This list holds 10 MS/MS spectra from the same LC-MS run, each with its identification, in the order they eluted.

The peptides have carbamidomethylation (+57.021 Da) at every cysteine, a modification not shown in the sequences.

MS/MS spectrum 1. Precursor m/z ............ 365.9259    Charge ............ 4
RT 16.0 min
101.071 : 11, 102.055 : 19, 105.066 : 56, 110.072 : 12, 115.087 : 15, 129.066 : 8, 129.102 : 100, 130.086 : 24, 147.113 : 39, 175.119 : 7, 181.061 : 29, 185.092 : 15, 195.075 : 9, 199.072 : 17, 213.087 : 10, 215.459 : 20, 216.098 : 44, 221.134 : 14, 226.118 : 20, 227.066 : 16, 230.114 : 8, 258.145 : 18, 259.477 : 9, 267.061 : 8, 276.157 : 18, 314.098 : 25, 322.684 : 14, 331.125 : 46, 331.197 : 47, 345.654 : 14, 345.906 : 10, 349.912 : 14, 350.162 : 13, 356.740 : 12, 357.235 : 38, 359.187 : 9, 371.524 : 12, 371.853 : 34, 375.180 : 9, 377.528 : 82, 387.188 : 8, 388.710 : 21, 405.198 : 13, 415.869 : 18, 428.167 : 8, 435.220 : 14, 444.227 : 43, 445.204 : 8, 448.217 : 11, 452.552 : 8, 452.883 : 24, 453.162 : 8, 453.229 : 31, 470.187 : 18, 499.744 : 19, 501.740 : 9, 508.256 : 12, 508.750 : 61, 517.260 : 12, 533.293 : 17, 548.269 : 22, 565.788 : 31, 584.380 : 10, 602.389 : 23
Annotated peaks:
- 147.113: y(1)
- 276.157: y(2)
- 405.198: y(3)
- 533.293: y(4)
- 331.197: y(5)(2+)
- 221.134: y(5)(3+)
- 388.710: y(6)(2+)
- 259.477: y(6)(3+)
- 453.229: y(7)(2+)
- 517.260: y(8)(2+)
- 565.788: y(9)(2+)
- 377.528: y(9)(3+)
- 415.869: y(10)(3+)
- 216.098: b(2)
- 331.125: b(3)
- 129.102: y(1)-H2O
- 130.086: y(1)-NH3
- 258.145: y(2)-H2O
- 387.188: y(3)-H2O
- 322.684: y(5)-NH3(2+)
- 444.227: y(7)-H2O(2+)
- 508.256: y(8)-H2O(2+)
- 508.750: y(8)-NH3(2+)
- 199.072: b(2)-NH3
- 314.098: b(3)-NH3
- 185.092: int DP-CO
- 213.087: int DP
- 226.118: int PQ
- 470.187: int DPQE
- 101.071: Imm-Q
- 102.055: Imm-E
Peptide call: SQDPQEDKKEEK
Confidence: confident, 99%

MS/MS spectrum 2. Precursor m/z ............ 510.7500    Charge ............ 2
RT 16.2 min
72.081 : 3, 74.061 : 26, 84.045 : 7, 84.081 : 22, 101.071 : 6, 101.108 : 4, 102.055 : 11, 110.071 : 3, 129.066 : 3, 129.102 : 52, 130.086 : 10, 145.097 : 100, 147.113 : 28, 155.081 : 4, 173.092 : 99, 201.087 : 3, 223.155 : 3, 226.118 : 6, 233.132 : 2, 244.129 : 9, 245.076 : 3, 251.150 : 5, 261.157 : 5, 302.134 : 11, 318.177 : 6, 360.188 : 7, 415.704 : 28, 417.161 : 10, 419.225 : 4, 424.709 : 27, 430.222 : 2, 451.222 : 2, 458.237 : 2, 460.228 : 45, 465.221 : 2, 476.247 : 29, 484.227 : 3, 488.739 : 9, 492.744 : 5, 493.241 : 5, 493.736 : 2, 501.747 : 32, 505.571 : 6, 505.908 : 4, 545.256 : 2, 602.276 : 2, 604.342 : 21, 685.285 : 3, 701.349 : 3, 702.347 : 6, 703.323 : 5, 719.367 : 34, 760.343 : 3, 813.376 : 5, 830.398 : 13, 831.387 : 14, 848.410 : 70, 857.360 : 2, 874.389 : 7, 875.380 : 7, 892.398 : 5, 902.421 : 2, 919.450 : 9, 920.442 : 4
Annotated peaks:
- 147.113: y(1)
- 261.157: y(2)
- 318.177: y(3)
- 419.225: y(4)
- 476.247: y(5)
- 604.342: y(6)
- 719.367: y(7)
- 360.188: y(7)(2+)
- 848.410: y(8)
- 424.709: y(8)(2+)
- 919.450: y(9)
- 460.228: y(9)(2+)
- 173.092: b(2)
- 302.134: b(3)
- 417.161: b(4)
- 545.256: b(5)
- 602.276: b(6)
- 703.323: b(7)
- 760.343: b(8)
- 874.389: b(9)
- 129.102: y(1)-H2O
- 130.086: y(1)-NH3
- 244.129: y(2)-NH3
- 458.237: y(5)-H2O
- 702.347: y(7)-NH3
- 830.398: y(8)-H2O
- 831.387: y(8)-NH3
- 415.704: y(8)-H2O(2+)
- 902.421: y(9)-NH3
- 451.222: y(9)-H2O(2+)
- 155.081: b(2)-H2O
- 857.360: b(9)-NH3
- 74.061: a(1)
- 145.097: a(2)
- 501.747: precursor-H2O(2+)
- 201.087: int AE
- 245.076: int ED
- 84.045: Imm-E-H2O
- 84.081: Imm-K-NH3
- 101.108: Imm-K
- 102.055: Imm-E
Peptide call: TAEDKGTGNK
Confidence: confident, 99%

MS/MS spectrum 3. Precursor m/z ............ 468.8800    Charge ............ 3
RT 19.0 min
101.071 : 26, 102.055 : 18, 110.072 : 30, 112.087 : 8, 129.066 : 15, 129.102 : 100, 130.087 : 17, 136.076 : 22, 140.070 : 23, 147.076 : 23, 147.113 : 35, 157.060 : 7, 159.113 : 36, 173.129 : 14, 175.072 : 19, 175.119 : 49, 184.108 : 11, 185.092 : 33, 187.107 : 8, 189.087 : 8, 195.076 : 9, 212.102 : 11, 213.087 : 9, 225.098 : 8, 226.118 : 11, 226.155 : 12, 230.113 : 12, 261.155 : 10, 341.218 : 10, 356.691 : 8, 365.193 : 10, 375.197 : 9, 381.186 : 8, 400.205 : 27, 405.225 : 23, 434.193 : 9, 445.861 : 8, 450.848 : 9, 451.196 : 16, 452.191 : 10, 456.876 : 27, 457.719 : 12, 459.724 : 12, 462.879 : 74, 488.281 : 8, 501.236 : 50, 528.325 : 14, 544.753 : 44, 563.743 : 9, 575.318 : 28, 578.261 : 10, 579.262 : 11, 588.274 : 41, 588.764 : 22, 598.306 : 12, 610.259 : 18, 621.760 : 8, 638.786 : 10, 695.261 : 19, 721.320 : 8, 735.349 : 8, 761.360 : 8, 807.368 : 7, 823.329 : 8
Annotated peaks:
- 147.113: y(1)
- 261.155: y(2)
- 375.197: y(3)
- 488.281: y(4)
- 575.318: y(5)
- 356.691: y(6)(2+)
- 400.205: y(7)(2+)
- 457.719: y(8)(2+)
- 501.236: y(9)(2+)
- 544.753: y(10)(2+)
- 588.274: y(11)(2+)
- 638.786: y(12)(2+)
- 230.113: b(2)
- 129.102: y(1)-H2O
- 130.087: y(1)-NH3
- 579.262: y(11)-H2O(2+)
- 212.102: b(2)-H2O
- 213.087: b(2)-NH3
- 563.743: b(11)-H2O(2+)
- 101.071: a(1)
- 462.879: precursor-H2O(3+)
- 110.072: Imm-H
Peptide call: QTSSSDSHSLNNK
Confidence: fairly confident, 90%

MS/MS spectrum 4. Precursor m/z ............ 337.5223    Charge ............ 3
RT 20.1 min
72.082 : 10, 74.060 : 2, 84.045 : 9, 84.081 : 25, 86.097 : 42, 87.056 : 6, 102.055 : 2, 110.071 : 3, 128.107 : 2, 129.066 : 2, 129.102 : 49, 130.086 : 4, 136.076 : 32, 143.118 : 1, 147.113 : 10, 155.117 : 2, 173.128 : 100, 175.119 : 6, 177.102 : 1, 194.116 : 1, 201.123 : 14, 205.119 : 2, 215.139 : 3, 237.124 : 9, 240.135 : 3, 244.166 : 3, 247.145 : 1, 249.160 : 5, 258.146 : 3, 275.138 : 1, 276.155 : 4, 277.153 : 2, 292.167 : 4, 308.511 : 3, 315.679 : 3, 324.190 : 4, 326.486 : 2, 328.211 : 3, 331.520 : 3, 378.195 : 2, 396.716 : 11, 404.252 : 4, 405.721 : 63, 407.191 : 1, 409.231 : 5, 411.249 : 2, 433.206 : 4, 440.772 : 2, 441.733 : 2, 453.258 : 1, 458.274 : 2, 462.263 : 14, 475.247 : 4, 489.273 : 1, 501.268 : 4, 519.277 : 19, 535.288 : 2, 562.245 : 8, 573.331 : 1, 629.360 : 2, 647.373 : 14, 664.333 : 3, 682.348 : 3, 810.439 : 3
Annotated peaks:
- 147.113: y(1)
- 74.060: y(1)(2+)
- 276.155: y(2)
- 404.252: y(3)
- 519.277: y(4)
- 647.373: y(5)
- 324.190: y(5)(2+)
- 810.439: y(6)
- 405.721: y(6)(2+)
- 462.263: y(7)(2+)
- 308.511: y(7)(3+)
- 201.123: b(2)
- 129.102: y(1)-H2O
- 130.086: y(1)-NH3
- 258.146: y(2)-H2O
- 194.116: y(3)-NH3(2+)
- 501.268: y(4)-H2O
- 629.360: y(5)-H2O
- 315.679: y(5)-NH3(2+)
- 396.716: y(6)-H2O(2+)
- 453.258: y(7)-H2O(2+)
- 173.128: a(2)
- 331.520: precursor-H2O(3+)
- 249.160: int LY-CO
- 277.153: int LY
- 292.167: int YK
- 407.191: int YKD
- 535.288: int YKDK
- 84.045: Imm-E-H2O
- 84.081: Imm-K-NH3
- 86.097: Imm-L/I
- 102.055: Imm-E
- 136.076: Imm-Y
Peptide call: SLYKDKEK
Confidence: confident, 99%

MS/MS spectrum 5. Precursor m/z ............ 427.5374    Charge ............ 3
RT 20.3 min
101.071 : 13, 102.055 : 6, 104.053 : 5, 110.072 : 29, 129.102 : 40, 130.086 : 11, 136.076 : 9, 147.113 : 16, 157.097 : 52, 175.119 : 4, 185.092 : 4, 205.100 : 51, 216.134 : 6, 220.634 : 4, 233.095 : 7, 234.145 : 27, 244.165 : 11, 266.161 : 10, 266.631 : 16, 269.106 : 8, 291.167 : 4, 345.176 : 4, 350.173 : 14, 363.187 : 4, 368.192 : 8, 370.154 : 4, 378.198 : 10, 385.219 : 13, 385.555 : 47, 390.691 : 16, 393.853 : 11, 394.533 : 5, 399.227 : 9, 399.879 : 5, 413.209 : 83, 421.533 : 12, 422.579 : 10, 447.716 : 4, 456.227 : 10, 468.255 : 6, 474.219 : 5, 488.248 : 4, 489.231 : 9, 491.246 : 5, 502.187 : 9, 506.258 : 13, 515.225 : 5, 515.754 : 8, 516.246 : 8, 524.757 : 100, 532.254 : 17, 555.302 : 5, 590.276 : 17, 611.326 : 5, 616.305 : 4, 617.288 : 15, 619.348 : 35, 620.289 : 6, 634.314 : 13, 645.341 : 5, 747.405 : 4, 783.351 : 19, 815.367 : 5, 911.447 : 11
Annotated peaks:
- 147.113: y(1)
- 234.145: y(2)
- 363.187: y(3)
- 491.246: y(4)
- 620.289: y(5)
- 783.351: y(6)
- 911.447: y(7)
- 456.227: y(7)(2+)
- 524.757: y(8)(2+)
- 350.173: y(8)(3+)
- 590.276: y(9)(2+)
- 393.853: y(9)(3+)
- 233.095: b(2)
- 370.154: b(3)
- 129.102: y(1)-H2O
- 130.086: y(1)-NH3
- 216.134: y(2)-H2O
- 345.176: y(3)-H2O
- 474.219: y(4)-NH3
- 447.716: y(7)-NH3(2+)
- 515.754: y(8)-H2O(2+)
- 516.246: y(8)-NH3(2+)
- 515.225: b(8)-H2O(2+)
- 205.100: a(2)
- 421.533: precursor-H2O(3+)
- 266.161: int HK
- 269.106: int MH
- 101.071: Imm-Q
- 102.055: Imm-E
- 104.053: Imm-M
- 110.072: Imm-H
- 136.076: Imm-Y
Peptide call: TMHKYEQESK
Confidence: confident, 99%

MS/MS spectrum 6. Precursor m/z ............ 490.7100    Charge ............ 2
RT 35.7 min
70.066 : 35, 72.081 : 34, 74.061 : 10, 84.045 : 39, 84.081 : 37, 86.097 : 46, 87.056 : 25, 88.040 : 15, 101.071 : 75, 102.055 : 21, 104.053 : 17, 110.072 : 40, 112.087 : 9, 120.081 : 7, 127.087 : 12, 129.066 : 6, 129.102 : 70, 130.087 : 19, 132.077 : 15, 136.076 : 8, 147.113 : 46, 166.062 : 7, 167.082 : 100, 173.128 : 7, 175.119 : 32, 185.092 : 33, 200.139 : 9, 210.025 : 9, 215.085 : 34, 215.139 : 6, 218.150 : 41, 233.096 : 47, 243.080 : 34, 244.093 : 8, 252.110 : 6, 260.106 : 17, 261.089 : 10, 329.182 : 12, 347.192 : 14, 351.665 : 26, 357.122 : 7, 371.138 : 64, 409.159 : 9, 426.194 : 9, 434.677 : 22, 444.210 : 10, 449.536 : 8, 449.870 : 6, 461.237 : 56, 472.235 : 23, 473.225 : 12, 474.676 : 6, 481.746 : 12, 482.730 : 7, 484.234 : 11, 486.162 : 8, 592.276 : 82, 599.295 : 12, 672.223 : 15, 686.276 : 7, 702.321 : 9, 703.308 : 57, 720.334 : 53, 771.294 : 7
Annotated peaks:
- 147.113: y(1)
- 218.150: y(2)
- 347.192: y(3)
- 461.237: y(4)
- 592.276: y(5)
- 720.334: y(6)
- 426.194: y(7)(2+)
- 261.089: b(2)
- 129.102: y(1)-H2O
- 130.087: y(1)-NH3
- 200.139: y(2)-H2O
- 329.182: y(3)-H2O
- 444.210: y(4)-NH3
- 702.321: y(6)-H2O
- 703.308: y(6)-NH3
- 351.665: y(6)-H2O(2+)
- 243.080: b(2)-H2O
- 371.138: b(3)-H2O
- 102.055: a(1)
- 233.096: a(2)
- 244.093: int NE
- 260.106: int MQ
- 84.045: Imm-E-H2O
- 84.081: Imm-K-NH3
- 87.056: Imm-N
- 101.071: Imm-Q
- 104.053: Imm-M
Peptide call: EMQMNEAK
Confidence: fairly confident, 90%

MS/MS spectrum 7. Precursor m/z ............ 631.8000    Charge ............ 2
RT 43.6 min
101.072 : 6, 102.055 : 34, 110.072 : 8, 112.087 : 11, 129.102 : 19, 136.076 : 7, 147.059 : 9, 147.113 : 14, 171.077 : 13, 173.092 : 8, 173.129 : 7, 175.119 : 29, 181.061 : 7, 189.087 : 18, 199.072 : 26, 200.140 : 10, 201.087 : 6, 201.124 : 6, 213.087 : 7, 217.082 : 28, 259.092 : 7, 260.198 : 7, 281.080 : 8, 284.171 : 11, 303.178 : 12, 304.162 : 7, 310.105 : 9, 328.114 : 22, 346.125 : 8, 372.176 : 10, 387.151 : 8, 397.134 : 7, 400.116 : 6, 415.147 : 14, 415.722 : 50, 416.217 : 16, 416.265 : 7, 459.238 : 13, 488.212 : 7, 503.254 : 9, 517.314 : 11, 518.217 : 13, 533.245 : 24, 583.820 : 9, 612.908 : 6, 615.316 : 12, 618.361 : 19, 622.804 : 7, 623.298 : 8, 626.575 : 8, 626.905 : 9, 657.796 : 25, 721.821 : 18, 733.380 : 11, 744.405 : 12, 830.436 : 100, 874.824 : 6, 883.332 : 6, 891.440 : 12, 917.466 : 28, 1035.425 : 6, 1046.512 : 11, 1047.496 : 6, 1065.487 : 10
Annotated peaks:
- 175.119: y(1)
- 303.178: y(2)
- 416.265: y(3)
- 517.314: y(4)
- 618.361: y(5)
- 733.380: y(6)
- 830.436: y(7)
- 415.722: y(7)(2+)
- 917.466: y(8)
- 459.238: y(8)(2+)
- 1046.512: y(9)
- 217.082: b(2)
- 346.125: b(3)
- 199.072: b(2)-H2O
- 328.114: b(3)-H2O
- 415.147: b(4)-H2O
- 102.055: a(1)
- 189.087: a(2)
- 213.087: int PD
- 101.072: Imm-Q
- 112.087: Imm-R-NH3
Peptide call: ESQ(+0.98)SPDTTIQR
Confidence: confident, 99%

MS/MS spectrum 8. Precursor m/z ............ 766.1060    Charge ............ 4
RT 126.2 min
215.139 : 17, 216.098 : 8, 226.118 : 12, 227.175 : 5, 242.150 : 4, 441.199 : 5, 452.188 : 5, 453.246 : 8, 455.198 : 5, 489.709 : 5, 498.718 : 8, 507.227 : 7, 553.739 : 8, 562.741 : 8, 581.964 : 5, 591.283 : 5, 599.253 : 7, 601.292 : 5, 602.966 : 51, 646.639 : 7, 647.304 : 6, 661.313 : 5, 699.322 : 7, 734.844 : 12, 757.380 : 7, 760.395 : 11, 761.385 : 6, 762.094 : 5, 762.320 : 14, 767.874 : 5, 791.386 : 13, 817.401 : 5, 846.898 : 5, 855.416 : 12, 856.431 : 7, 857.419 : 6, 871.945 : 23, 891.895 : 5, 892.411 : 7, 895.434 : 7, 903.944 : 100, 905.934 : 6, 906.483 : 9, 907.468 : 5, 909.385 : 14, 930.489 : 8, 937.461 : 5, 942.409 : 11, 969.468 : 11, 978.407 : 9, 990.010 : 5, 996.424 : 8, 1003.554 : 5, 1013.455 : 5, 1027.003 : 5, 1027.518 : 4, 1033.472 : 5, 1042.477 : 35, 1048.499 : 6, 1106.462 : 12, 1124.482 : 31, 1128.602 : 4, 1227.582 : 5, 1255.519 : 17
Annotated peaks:
- 661.313: y(10)(2+)
- 734.844: y(11)(2+)
- 791.386: y(12)(2+)
- 855.416: y(13)(2+)
- 903.944: y(14)(2+)
- 602.966: y(14)(3+)
- 969.468: y(15)(2+)
- 646.639: y(15)(3+)
- 452.188: b(4)
- 599.253: b(5)
- 762.320: b(6)
- 909.385: b(7)
- 455.198: b(7)(2+)
- 996.424: b(8)
- 498.718: b(8)(2+)
- 1124.482: b(9)
- 562.741: b(9)(2+)
- 1255.519: b(10)
- 846.898: y(13)-NH3(2+)
- 871.945: y(14)-CH4SO(2+)
- 895.434: y(14)-NH3(2+)
- 937.461: y(15)-CH4SO(2+)
- 978.407: b(8)-H2O
- 489.709: b(8)-H2O(2+)
- 1106.462: b(9)-H2O
- 553.739: b(9)-H2O(2+)
- 216.098: a(2)
- 226.118: int PQ
- 242.150: int QI
Peptide call: DQAHFYFSQMPQIFDKLQDM(+15.99)DERR
Confidence: fairly confident, 90%

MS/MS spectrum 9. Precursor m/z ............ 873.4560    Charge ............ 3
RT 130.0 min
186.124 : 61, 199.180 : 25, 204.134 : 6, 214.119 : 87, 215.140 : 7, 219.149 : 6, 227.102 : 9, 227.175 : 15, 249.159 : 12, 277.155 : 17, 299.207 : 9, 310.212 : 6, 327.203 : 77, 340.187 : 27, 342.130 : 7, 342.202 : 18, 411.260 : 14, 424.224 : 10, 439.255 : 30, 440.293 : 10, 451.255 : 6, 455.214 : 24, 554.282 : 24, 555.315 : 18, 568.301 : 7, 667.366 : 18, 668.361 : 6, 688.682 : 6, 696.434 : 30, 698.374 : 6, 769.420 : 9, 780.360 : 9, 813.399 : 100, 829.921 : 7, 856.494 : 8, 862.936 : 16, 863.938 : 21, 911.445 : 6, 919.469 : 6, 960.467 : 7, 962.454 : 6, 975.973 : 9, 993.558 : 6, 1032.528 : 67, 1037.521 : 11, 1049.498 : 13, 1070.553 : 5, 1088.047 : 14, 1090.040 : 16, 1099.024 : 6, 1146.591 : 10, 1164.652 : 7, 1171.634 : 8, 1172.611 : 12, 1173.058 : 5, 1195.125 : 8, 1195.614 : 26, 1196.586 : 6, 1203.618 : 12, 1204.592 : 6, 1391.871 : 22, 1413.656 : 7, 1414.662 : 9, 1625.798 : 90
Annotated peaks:
- 698.374: y(6)
- 769.420: y(7)
- 1070.553: y(10)
- 1625.798: y(17)
- 813.399: y(17)(2+)
- 862.936: y(18)(2+)
- 919.469: y(19)(2+)
- 1032.528: y(21)(2+)
- 1090.040: y(22)(2+)
- 1146.591: y(23)(2+)
- 214.119: b(2)
- 327.203: b(3)
- 440.293: b(4)
- 555.315: b(5)
- 993.558: b(9)
- 186.124: a(2)
- 299.207: a(3)
- 199.180: int LL-CO
- 215.140: int LT
- 227.102: int PQ(+0.98)
- 227.175: int LL
- 310.212: int LVP
- 340.187: int PQ(+0.98)L
- 342.130: int DPQ(+0.98)
- 342.202: int LLD
- 439.255: int LLDP
- 455.214: int LDPQ(+0.98)
Peptide call: NVLLDPQ(+0.98)LVPGGGASEMAVAHALTEK
Confidence: fairly confident, 90%

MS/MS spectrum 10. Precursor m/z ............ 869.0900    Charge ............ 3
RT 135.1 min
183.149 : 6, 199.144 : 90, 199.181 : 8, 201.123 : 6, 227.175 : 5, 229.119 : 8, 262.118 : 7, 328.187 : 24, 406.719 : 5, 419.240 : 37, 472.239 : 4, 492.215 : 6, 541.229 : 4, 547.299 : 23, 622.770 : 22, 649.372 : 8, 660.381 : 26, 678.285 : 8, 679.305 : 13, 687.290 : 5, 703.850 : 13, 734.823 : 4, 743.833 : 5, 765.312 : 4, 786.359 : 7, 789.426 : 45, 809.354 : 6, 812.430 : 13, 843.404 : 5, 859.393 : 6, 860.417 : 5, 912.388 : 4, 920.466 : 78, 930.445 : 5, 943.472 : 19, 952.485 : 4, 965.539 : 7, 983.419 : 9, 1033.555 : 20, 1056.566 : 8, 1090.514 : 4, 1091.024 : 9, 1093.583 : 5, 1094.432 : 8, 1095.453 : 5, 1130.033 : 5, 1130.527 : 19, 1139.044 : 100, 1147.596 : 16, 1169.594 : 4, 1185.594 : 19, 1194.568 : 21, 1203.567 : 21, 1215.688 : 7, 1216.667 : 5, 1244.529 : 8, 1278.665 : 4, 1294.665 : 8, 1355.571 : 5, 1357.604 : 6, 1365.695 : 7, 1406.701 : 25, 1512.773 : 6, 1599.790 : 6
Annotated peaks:
- 419.240: y(3)
- 547.299: y(4)
- 660.381: y(5)
- 789.426: y(6)
- 920.466: y(7)
- 1033.555: y(8)
- 1147.596: y(9)
- 1294.665: y(10)
- 1365.695: y(11)
- 1512.773: y(12)
- 1599.790: y(13)
- 1090.514: y(18)(2+)
- 1139.044: y(19)(2+)
- 1203.567: y(20)(2+)
- 199.144: b(2)
- 328.187: b(3)
- 786.359: b(14)(2+)
- 860.417: y(14)-NH3(2+)
- 1130.033: y(19)-H2O(2+)
- 1130.527: y(19)-NH3(2+)
- 1194.568: y(20)-H2O(2+)
- 201.123: int VE-CO
- 229.119: int VE
- 262.118: int FN
- 541.229: int PGEQE
- 678.285: int PGEQEH
- 1091.024: y(18)(2+) iso1
Peptide call: VVEPGEQEHSFAFNIMEIQPFR with an M+1 precursor
Confidence: fairly confident, 90%

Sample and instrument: This one is from Homo sapiens. Sample details: material: glioblastoma cell line cells. Fragmentation | HCD.